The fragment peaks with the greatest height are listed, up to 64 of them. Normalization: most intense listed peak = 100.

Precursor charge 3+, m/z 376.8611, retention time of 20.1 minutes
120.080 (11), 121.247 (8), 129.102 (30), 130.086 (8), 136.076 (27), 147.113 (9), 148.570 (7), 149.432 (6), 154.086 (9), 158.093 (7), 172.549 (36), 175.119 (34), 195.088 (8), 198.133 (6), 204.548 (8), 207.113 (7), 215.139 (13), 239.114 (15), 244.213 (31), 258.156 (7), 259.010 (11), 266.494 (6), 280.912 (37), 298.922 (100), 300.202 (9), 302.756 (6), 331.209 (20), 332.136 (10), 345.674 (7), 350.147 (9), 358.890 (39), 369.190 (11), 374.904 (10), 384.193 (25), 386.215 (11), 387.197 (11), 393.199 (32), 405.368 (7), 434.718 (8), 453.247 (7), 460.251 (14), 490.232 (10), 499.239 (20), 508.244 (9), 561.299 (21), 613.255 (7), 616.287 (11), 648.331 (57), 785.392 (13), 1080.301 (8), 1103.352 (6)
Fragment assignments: y1 at 175.119; y3 at 331.209; y4 at 460.251; y5 at 561.299; y6 at 648.331; y7 at 785.392; y7²⁺ at 393.199; y9²⁺ at 508.244; y1-NH3 at 158.093; y7-H2O²⁺ at 384.193; y8-H2O²⁺ at 434.718; y9-H2O²⁺ at 499.239; a2 at 215.139
Peptide candidates:
1) LETHSTEGVR | secure
Chemical formula: C46H77N15O18
Monoisotopic mass: 1127.5571 Da
Backbone bonds with an ion: 7 of 9
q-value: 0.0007
From protein: DEAD/DEAH box helicase, putative (EHI_069410, C4LWM9)
Position in protein: 75-84
Order taken from the database: E2-T3, G8-V9

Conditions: Species of origin: Entamoeba histolytica HM-1:IMSS. Sample conditions: strain: HM-1:IMSS; material: trophozoites; genotype: empty vector (pEhEx-HA mock); treatment: DSP crosslinking; medium: BIS medium; extract: anti-HA co-immunoprecipitation eluate. Proteolytic enzyme: trypsin. Note that the instrument was Orbitrap Fusion Lumos.